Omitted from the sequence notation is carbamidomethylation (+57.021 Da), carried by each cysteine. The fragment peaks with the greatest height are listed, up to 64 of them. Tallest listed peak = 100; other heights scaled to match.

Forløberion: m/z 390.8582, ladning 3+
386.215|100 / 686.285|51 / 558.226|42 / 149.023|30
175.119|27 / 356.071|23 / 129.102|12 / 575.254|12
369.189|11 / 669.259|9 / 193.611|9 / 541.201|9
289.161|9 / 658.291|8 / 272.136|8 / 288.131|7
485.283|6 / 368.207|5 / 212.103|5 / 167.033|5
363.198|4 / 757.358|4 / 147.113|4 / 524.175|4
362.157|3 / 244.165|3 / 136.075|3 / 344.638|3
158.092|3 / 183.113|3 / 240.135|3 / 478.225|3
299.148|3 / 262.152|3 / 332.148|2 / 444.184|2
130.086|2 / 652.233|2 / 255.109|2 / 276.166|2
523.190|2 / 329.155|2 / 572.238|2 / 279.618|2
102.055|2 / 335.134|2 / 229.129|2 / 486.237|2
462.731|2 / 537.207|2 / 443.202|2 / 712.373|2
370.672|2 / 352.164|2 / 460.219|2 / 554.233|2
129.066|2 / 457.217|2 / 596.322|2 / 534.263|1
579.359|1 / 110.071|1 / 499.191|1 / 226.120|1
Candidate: NDRGDQVPNR, near certain, 99%
Mods: none
Formula: C45H75N19O18
Share of listed intensity explained: 65%
From protein: Cell division cycle and apoptosis regulator protein 1 (CCAR1, Q8IX12)
Residues: 305-314
Precursor neutral mass: 1169.553 Da
Order not shown by the fragments: N1-G4
Fragment matches: 175.119 y(1); 289.161 y(2); 386.215 y(3); 193.611 y(3)^2; 485.283 y(4); 443.202 b(4); 558.226 b(5); 279.618 b(5)^2; 686.285 b(6); 158.092 y(1)-NH3; 272.136 y(2)-NH3; 368.207 y(3)-H2O; 369.189 y(3)-NH3; 462.731 y(8)-NH3^2; 541.201 b(5)-NH3; 669.259 b(6)-NH3; 335.134 b(6)-NH3^2; 658.291 a(6); 212.103 internal-PN; 329.155 internal-DRG; 444.184 internal-DRGD; 457.217 internal-RGDQ

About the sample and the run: Derived from Homo sapiens. Sample conditions: strain: HEK293T; material: cell lysate immunoprecipitate; genotype: Flag-DCLK1 overexpression; extract: co-immunoprecipitation. Protein cleavage by trypsin. Instrument = Q Exactive Plus; fragmentation = HCD.